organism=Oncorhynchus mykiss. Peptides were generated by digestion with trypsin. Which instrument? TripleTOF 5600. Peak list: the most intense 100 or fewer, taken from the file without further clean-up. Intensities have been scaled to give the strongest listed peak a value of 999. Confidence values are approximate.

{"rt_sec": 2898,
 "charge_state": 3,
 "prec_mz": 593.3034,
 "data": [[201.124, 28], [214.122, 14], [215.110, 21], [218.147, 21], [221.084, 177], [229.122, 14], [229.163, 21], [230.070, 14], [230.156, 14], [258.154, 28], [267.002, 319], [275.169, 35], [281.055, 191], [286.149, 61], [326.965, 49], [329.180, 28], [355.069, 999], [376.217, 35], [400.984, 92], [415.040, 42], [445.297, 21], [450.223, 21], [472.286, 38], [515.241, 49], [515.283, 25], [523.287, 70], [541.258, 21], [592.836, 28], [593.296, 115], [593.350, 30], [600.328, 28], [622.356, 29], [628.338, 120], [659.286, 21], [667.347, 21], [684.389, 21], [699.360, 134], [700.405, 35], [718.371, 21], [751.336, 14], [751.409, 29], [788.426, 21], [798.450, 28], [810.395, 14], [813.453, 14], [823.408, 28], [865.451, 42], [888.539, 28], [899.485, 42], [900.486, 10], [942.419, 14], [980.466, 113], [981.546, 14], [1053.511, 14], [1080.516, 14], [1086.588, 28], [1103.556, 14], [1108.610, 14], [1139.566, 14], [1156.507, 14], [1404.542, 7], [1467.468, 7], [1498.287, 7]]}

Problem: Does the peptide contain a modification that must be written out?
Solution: No reportable modification.

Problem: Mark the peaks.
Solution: 275.169 y3 +AGK, 376.217 y4 +T, 523.287 y5 +F, 622.356 y6 +V, 751.409 y7 +E, 865.451 y9 +GG, 980.466 y10 +D, 329.180 b3 +KEA, 515.241 b5 +DA, 628.338 b6 +I, 699.360 b7 +A, 798.450 b8 +V

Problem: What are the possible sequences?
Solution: KEADAIAVDGGEVFTAGK, very strong